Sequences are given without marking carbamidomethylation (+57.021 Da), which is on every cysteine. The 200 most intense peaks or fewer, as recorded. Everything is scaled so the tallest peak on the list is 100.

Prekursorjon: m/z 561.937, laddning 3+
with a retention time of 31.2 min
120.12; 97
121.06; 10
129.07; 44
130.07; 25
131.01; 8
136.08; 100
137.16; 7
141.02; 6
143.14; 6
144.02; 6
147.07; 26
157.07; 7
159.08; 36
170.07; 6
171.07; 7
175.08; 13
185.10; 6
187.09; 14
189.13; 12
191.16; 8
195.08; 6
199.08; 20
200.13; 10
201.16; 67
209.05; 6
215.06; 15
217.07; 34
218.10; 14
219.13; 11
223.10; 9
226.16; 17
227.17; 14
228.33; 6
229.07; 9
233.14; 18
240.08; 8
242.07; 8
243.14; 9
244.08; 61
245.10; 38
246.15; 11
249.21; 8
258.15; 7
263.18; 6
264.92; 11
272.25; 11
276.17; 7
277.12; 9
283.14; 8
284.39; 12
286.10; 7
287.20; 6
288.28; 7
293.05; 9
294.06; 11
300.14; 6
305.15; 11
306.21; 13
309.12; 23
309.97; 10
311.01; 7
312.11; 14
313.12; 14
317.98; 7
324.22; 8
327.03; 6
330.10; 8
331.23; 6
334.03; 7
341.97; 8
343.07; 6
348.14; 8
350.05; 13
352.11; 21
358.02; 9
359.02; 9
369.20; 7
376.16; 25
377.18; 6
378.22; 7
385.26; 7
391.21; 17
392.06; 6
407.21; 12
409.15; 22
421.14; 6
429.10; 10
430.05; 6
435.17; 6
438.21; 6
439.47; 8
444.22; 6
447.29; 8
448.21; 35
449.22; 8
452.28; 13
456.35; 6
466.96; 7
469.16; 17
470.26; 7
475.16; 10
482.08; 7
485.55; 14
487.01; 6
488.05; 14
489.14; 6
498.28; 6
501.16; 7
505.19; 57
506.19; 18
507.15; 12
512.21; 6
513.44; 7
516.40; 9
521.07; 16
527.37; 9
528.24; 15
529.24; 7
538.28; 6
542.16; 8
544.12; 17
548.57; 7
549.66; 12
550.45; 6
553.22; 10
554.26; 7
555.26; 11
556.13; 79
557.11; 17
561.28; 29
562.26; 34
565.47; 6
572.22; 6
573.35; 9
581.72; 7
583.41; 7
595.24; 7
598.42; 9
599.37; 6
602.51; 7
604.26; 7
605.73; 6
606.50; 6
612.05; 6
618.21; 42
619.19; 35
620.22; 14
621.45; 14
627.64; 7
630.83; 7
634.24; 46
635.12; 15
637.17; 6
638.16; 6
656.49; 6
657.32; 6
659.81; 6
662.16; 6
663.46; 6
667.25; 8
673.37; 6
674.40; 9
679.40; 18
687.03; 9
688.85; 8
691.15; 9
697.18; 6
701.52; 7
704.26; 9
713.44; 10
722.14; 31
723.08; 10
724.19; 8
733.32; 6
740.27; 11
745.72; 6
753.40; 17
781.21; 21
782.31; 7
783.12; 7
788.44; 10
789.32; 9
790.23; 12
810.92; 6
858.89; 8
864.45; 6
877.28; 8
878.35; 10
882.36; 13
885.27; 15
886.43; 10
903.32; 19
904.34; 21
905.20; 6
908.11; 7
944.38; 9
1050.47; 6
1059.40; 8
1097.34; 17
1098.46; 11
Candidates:
* DVHGFPSYFWGFPK (confident)
Modifications: none; Molecular formula: C85H106N18O19; Calculated mass: 1682.7882 Da; Intensity explained: 24%; Bond coverage: 11 of 13; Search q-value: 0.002; From protein: GDP-fucose protein O-fucosyltransferase 1 (O-fut1, Q9V6X7); Protein positions: 376-389; Neutral mass: 1682.789 Da; Residues the ladder does not order: D1-V2, F5-P6
Annotated peaks:
120.12,imm. F
129.07,y1-H2O
136.08,imm. Y
147.07,y1
159.08,imm. W
187.09,a2
215.06,b2
244.08,y2
352.11,b3
391.21,y3
392.06,y3 iso1
409.15,b4
448.21,y4
449.22,y4 iso1
452.28,b8^2
516.40,y8^2
634.24,y5
635.12,y5 iso1
740.27,b7
903.32,b8
944.38,y7
1050.47,b9

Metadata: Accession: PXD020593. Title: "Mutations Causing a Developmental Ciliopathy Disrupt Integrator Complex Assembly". Organisms in this study: Drosophila melanogaster and Homo sapiens. Enzyme used for proteolysis: trypsin. Tandem mass spectra were obtained on Orbitrap Fusion. Fragment tolerance: 0.5 m/z.